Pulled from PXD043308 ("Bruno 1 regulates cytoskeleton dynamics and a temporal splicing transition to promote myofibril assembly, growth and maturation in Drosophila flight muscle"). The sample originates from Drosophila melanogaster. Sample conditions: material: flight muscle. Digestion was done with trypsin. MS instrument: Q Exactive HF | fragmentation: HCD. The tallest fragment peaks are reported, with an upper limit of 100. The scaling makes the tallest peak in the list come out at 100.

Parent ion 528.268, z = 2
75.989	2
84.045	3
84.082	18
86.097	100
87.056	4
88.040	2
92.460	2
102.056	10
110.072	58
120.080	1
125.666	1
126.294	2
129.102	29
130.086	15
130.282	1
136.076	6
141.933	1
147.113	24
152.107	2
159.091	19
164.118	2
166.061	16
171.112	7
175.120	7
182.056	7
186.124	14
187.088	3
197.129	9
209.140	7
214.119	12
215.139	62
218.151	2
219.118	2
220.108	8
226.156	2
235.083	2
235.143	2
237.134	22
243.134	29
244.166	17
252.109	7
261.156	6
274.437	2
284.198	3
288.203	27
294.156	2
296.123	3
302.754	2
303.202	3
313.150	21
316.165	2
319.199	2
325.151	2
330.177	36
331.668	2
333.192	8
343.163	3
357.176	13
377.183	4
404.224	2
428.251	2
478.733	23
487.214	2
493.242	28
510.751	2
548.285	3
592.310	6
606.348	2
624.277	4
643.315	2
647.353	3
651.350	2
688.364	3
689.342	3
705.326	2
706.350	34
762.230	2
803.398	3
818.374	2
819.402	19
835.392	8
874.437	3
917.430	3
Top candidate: VHGDVGSAWK
ID confidence: secure
Modified residues: none
Matched intensity: 30%
Bonds covered: 7 of 9
Protein: Chitinase-like protein Idgf3 (Idgf3, Q8MLZ7)
Protein's organism: Drosophila melanogaster
Residues the ladder does not order: G6-A8
Labelled peaks: 84.082 = imm(K-NH3); 88.040 = imm(D); 110.072 = imm(H); 129.102 = y1-H2O; 130.086 = y1-NH3; 147.113 = y1; 159.091 = imm(W); 209.140 = a2; 237.134 = b2; 294.156 = b3; 316.165 = y2-NH3; 333.192 = y2; 478.733 = y9(2+); 548.285 = y5; 647.353 = y6; 705.326 = b8-H2O; 819.402 = y8